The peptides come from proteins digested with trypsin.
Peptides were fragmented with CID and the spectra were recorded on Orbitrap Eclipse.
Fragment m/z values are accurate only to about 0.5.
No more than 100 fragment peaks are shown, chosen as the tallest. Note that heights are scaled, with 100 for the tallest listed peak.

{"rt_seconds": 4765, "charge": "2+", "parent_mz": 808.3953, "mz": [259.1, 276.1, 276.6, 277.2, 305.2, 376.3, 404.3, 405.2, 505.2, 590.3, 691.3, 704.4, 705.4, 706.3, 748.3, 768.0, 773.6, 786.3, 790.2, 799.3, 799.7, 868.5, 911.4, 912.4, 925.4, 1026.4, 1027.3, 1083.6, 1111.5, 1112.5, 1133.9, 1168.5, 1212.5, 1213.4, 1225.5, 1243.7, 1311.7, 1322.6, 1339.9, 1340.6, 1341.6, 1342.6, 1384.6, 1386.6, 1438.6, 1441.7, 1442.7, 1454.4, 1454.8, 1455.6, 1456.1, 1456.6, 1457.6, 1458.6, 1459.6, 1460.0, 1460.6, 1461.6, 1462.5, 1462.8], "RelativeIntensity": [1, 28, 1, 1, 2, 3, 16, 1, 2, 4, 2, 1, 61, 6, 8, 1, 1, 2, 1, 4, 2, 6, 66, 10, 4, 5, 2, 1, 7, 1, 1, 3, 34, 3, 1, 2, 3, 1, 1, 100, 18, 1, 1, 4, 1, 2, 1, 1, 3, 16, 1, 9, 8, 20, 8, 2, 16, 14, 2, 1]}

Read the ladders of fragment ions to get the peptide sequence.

The neutral mass of the precursor (m/z 808.3953, 2+) is 1614.776 Da.

y series, C-terminal residue first, counted from water plus a proton (19.018):
y2 276.1: +257.1 = a mass that would fit A + W, or C(+57.02) + P, or E + Q, or R + T
y? 748.3: +472.2 = a gap that this step does not resolve
y? 911.4: +163.1 = Y
y? 1026.4: +115.0 = D
y? 1212.5: +186.1 = W
Gap between the last y ion and the whole peptide (MH+): 403.3 = V with the terminal +304.21

With a proton (1.007) as the starting point, the b ladder from the N-terminus reads:
b1 404.3: +403.3 = V with the terminal +304.21
b2 590.3: +186.0 = W
b3 705.4: +115.1 = D
b4 868.5: +163.1 = Y
b5 925.4: +56.9 = G
b6 1111.5: +186.1 = W
b7 1168.5: +57.0 = G
b8 1225.5: +57.0 = G
b9 1340.6: +115.1 = D
b10 1441.7: +101.1 = T
From the last b ion to the whole peptide (MH+, less water): 156.1 = R

The peptide comes out as (tmtpro)-VWDYGWGGDTR, calculated mass 1614.775 Da.

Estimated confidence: high
Fragment assignments: 276.1 = y2 | 748.3 = y7 | 911.4 = y8 | 1026.4 = y9 | 1212.5 = y10 | 404.3 = b1 | 590.3 = b2 | 705.4 = b3 | 868.5 = b4 | 925.4 = b5 | 1111.5 = b6 | 1168.5 = b7 | 1225.5 = b8 | 1340.6 = b9 | 1441.7 = b10 | 376.3 = a1 | 799.3 = precursor-H2O++ | 405.2 = b1 iso1 | 706.3 = b3 iso1 | 912.4 = y8 iso1 | 1027.3 = y9 iso1 | 1112.5 = b6 iso1 | 1213.4 = y10 iso1 | 1341.6 = b9 iso1 | 1442.7 = b10 iso1